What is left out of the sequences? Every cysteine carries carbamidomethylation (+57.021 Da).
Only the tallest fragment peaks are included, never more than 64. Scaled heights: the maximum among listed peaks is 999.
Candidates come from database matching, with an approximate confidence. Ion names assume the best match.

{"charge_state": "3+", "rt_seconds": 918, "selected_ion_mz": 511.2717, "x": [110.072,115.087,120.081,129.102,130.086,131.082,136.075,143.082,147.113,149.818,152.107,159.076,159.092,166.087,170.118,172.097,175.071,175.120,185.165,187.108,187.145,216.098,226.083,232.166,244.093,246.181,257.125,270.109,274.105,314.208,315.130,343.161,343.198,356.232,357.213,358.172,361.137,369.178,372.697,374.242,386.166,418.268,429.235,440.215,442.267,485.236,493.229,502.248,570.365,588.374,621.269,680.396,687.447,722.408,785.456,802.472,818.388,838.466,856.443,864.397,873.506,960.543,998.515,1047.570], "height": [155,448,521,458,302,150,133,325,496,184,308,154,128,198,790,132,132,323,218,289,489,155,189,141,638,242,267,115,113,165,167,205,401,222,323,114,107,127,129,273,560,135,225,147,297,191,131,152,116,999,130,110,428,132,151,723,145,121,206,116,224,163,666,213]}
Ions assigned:
a(2) 115.087
y(1)-H2O 129.102
y(1)-NH3 130.086
b(2) 143.082
y(1) 147.113
y(2) 246.181
b(3) 257.125
internal SAD 274.105
internal ANE 315.130
internal NEV 343.161
y(3)-H2O 356.232
y(3)-NH3 357.213
a(4) 358.172
internal SSAD 361.137
y(3) 374.242
b(4) 386.166
internal DVK[hydroxyisobutyryl] 429.235
internal VK[hydroxyisobutyryl]Q 442.267
b(5) 485.236
y(4)-H2O 570.365
y(4) 588.374
y(5) 687.447
y(6) 802.472
y(7) 873.506
y(8) 960.543
y(9) 1047.570
Best candidate: AANEVSSADVK[hydroxyisobutyryl]QVK
Est. probability: 90%
Modified residues: hydroxyisobutyrylation on K11 | Elemental formula: C64H110N18O25 | Theoretical neutral mass: 1530.7890 Da | Error: +2.8 ppm | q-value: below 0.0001 | From protein: Limbic system-associated membrane protein (Lsamp, Q8BLK3) | Protein positions: 199-212 | Precursor neutral mass: 1530.793 Da | Order not fixed by the main ion series: none

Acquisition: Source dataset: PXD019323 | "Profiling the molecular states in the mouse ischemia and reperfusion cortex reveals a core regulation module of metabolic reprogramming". Source organism: Mus musculus. Proteins were proteolysed with trypsin. Instrument: Q Exactive Plus, HCD.